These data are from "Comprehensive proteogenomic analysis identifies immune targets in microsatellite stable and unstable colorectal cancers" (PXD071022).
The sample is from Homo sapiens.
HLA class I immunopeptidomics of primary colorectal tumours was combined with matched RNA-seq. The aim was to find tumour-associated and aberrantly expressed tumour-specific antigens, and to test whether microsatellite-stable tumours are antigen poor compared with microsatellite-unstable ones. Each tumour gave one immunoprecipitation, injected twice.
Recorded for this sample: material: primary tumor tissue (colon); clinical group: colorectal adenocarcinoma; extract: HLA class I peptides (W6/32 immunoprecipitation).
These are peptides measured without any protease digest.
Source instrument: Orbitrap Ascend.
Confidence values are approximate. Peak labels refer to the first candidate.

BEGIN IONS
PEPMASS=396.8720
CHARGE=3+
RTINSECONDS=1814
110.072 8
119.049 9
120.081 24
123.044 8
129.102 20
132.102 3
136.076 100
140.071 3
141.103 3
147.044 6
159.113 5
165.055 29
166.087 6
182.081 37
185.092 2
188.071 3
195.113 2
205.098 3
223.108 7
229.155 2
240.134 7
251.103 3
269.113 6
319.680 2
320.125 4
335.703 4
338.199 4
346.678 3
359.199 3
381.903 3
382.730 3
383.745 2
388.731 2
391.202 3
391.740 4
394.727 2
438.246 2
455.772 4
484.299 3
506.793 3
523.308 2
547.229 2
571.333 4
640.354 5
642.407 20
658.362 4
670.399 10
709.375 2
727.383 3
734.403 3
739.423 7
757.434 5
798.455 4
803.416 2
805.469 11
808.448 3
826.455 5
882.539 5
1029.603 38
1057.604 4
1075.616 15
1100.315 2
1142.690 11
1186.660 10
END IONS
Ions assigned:
  136.076 imm(Y)
  182.081 y1
  251.103 y2-H2O
  269.113 y2
  335.703 b6++
  484.299 b4
  571.333 b5
  642.407 a6
  670.399 b6
Possible sequences:
- RKAQSVYSSY (95%)
Modified residues: none; Monoisotopic mass: 1187.5935 Da; Precursor mass error: +0.6 ppm; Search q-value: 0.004; Source protein: Schlafen family member 5 (SLFN5, Q08AF3); Position in protein: 501-510; Organism: Homo sapiens; Neutral mass: 1187.594 Da